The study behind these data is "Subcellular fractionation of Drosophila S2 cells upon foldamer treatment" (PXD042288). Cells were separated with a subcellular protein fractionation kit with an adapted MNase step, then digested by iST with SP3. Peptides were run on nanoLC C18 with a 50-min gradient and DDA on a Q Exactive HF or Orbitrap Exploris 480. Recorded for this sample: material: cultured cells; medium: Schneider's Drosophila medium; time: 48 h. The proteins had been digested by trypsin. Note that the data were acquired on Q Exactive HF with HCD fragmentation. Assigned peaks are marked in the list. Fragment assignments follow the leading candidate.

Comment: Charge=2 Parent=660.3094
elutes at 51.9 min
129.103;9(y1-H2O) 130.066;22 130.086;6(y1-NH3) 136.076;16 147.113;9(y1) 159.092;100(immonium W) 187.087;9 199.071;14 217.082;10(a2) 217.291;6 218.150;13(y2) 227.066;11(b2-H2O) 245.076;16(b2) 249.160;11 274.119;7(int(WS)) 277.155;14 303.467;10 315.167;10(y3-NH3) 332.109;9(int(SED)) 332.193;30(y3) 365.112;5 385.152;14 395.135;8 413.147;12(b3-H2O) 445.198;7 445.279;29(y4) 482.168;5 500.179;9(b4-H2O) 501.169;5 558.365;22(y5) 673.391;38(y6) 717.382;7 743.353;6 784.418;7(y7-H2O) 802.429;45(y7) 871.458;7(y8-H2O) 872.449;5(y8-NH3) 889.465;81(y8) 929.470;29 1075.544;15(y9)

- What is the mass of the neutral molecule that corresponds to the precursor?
  1318.604 Da; that is (m/z − 1.00728) times 2.

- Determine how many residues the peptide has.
  A total of 11 residues.

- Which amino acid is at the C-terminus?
  K, lysine.

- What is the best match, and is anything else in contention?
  {"EDWSEDILNAK": "near certain"}

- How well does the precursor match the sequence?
  We calculate m/z 660.3093, so the error is +0.1 ppm.

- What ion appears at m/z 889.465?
  m/z 889.465, ion y8, the last 8 residues (SEDILNAK), charge 1+.

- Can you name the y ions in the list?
  y1, y2, y3, y4, y5, y6, y7, y8 and y9.

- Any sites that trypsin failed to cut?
  Count: 0.